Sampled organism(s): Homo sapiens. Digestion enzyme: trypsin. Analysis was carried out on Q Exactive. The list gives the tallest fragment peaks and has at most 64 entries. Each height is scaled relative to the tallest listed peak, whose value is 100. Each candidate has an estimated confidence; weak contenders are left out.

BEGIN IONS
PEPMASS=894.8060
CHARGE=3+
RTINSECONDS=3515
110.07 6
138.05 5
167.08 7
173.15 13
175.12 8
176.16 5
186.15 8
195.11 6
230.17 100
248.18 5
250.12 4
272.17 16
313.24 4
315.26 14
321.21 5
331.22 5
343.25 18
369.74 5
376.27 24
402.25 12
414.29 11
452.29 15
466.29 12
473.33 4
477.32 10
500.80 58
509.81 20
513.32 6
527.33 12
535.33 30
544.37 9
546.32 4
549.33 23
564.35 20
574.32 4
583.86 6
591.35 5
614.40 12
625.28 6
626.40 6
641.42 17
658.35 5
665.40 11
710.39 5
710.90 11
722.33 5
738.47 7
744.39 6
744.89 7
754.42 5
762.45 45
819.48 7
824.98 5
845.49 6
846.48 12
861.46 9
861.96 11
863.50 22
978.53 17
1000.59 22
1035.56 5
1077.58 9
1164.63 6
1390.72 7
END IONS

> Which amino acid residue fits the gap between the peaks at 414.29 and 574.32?
Taking the difference yields 160.03, in agreement with cysteine (C) with carbamidomethylation, residue mass 160.03.

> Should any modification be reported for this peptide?
Yes, a TMT 6/10/11-plex tag on the N-terminus, carbamidomethylation on C3, a TMT 6/10/11-plex tag on K4, phosphorylation on S5 and a TMT 6/10/11-plex tag on K18.

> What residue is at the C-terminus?
Lysine, K.

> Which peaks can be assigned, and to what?
internal PP = 195.11, cleaved tag = 230.17, a1 = 315.26, b1 = 343.25, y1 = 376.27, b2 = 414.29, b4++ = 466.29, y2 = 477.32, b5-H3PO4++ = 500.80, a3 = 546.32, b6-H3PO4++ = 549.33, y3 = 564.35, b3 = 574.32, internal PPESVD = 625.28, y4 = 665.40, b9-H3PO4++ = 710.90, y12++ = 744.39, y12++ M+1 = 744.89, b10-H3PO4++ = 754.42, y5 = 762.45, y6-H2O = 845.49, b12-H3PO4++ = 861.46, b12-H3PO4++ M+1 = 861.96, y6 = 863.50, y7 = 978.53, b5-H3PO4 = 1000.59, y9 = 1164.63, y11 = 1390.72

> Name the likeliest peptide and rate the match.
[TMT6plex]-IAC[Carbamidomethyl]K[TMT6plex]S[Phospho]PPPESVDTPTSTK[TMT6plex] [very high]

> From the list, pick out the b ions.
b1, b2, b3 and b4.

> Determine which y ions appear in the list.
y1, y2, y3, y4, y5, y6, y7, y9, y11 and y12.

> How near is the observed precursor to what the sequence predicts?
Expected m/z 894.8058; deviation +0.2 ppm.